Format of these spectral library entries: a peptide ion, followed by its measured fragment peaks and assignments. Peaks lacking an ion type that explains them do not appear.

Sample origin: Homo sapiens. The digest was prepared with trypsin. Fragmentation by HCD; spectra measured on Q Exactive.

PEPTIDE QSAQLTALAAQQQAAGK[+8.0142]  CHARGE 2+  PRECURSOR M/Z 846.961
* 880.473/1.000 [y9]
* 809.431/0.809 [y8]
* 1165.628/0.750 [y12]
* 993.545/0.695 [y10]
* 1064.583/0.649 [y11]
* 287.135/0.547 [b3]
* 398.167/0.464 [b4-NH3]
* 837.962/0.443 [prec-H2O^2]
* 200.103/0.395 [int(AQ)]
* 216.098/0.392 [b2]
* 610.345/0.306 [y6]
* 101.072/0.296 [a1]
* 738.399/0.296 [y7]
* 938.501/0.263 [b10-NH3]
* 354.221/0.258 [y4]
* 511.260/0.257 [b5-NH3]
* 482.273/0.247 [y5]
* 283.184/0.245 [y3]
* 198.089/0.233 [b2-H2O]
* 212.150/0.210 [y2]
* 328.158/0.196 [int(AQQ)]
Estimated confidence: high

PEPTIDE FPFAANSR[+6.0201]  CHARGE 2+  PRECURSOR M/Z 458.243
* 671.358/1.000 [y6]
* 524.290/0.728 [y5]
* 120.081/0.628 [imm(F)]
* 384.709/0.536 [y7^2]
* 217.134/0.534 [a2]
* 245.129/0.251 [b2]
* 453.253/0.239 [y4]
* 768.413/0.211 [y7]
* 316.165/0.067 [int(PFA)]
* 181.140/0.052 [y1]
* 382.215/0.051 [y3]
* 191.118/0.044 [int(FA-CO)]
* 219.113/0.034 [int(FA)]
* 654.331/0.028 [y6-NH3]
* 268.172/0.023 [y2]
* 164.113/0.019 [y1-NH3]
* 392.198/0.019 [b3]
* 507.261/0.019 [y5-NH3]
* 365.188/0.017 [y3-NH3]
* 463.236/0.016 [b4]
* 251.145/0.014 [y2-NH3]
* 376.200/0.012 [y7-NH3^2]
Estimated confidence: high

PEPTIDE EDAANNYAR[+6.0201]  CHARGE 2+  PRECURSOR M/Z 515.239
* 643.328/1.000 [y5]
* 714.365/0.731 [y6]
* 785.406/0.583 [y7]
* 181.140/0.579 [y1]
* 529.284/0.548 [y4]
* 298.105/0.499 [b3-H2O]
* 245.078/0.432 [b2]
* 252.176/0.374 [y2]
* 626.299/0.329 [y5-NH3]
* 415.240/0.325 [y3]
* 227.067/0.221 [b2-H2O]
* 217.082/0.218 [a2]
* 102.056/0.199 [a1]
* 316.114/0.166 [b3]
* 187.072/0.139 [int(DA)]
* 136.076/0.123 [imm(Y)]
* 159.077/0.093 [int(DA-CO)]
Estimated confidence: high